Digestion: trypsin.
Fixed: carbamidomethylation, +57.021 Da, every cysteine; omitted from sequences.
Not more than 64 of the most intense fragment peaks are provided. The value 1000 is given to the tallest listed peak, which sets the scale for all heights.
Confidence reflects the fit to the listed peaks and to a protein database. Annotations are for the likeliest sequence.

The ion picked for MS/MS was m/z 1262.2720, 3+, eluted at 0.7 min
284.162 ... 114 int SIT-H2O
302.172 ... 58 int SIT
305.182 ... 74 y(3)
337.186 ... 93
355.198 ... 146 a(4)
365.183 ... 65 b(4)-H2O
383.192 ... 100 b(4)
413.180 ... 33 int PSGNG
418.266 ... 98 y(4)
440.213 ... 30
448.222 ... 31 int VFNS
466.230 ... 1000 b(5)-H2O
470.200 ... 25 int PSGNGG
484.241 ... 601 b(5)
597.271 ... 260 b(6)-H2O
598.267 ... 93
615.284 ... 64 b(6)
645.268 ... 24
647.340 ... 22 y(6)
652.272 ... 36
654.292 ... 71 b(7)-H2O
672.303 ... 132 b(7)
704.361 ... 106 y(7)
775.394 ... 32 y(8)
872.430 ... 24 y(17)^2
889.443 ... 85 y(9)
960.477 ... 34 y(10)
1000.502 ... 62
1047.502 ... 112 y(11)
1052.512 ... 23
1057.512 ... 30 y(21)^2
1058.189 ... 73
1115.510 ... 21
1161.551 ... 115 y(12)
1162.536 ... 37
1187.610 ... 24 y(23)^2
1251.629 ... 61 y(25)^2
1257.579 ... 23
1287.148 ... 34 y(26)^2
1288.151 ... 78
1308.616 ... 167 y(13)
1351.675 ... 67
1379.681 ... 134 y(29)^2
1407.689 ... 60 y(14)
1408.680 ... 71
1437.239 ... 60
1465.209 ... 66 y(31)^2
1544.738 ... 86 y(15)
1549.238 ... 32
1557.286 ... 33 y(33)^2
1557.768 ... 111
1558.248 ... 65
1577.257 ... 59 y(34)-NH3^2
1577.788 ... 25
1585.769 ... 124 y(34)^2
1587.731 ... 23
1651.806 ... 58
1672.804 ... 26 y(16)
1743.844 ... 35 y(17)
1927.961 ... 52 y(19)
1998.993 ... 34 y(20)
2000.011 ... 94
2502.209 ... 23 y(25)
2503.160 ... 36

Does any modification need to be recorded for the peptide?
Yes, it bears cyclisation to pyroglutamate on the N-terminus.

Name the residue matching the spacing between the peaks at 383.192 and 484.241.
The residue matching the gap of 101.049 is threonine (T), residue mass 101.048.

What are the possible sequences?
[Gln->pyro-Glu]-QASITMGPSGNGGAAGAFLDAALAQHVFNSANAGNDLSAK (prob. 99%)

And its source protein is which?
Outer membrane protein (BB406_06480, A0AAE5NZL7, Helicobacter pylori), residues 241 to 280 (shared; other genes: 5).

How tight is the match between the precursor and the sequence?
Theory gives m/z 1262.2710; the error is then +0.8 ppm.